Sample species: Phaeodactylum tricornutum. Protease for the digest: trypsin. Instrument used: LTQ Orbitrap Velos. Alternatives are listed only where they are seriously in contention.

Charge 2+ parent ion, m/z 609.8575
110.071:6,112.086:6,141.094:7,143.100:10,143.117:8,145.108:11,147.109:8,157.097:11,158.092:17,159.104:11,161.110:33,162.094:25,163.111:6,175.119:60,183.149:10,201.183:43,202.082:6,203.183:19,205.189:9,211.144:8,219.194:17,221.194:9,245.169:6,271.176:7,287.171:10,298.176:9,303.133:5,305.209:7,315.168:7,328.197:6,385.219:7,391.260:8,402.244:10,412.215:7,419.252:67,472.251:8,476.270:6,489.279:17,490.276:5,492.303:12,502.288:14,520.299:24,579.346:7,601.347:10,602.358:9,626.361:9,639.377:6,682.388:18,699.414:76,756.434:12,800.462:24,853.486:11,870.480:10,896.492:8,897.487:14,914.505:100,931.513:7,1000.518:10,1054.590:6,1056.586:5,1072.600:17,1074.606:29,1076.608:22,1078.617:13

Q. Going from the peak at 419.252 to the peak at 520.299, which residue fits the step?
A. Peak-to-peak difference 101.047; matches threonine (T), residue mass 101.048.

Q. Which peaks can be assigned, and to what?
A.
mz,ion
175.119,y1
402.244,y4
489.279,y5
602.358,y6
699.414,y7
800.462,y8
419.252,b1
520.299,b2
931.513,b7
158.092,y1-NH3
271.176,y2-NH3
328.197,y3-NH3
385.219,y4-NH3
472.251,y5-NH3
682.388,y7-NH3
502.288,b2-H2O
391.260,a1
492.303,a2
601.347,precursor-NH3(2+)
183.149,internal-PL-CO
202.082,internal-SGG
211.144,internal-PL
298.176,internal-PLS
315.168,internal-LSGG
412.215,internal-PLSGG
112.086,immonium R-NH3

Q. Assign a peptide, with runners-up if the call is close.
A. [iTRAQ8plex]-NTPLSGGIR
Est. probability: 0.99

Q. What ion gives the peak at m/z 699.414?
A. At m/z 699.414: y7, corresponding to the last 7 residues (PLSGGIR), charge 1+.

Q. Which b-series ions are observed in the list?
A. b1, b2 and b7.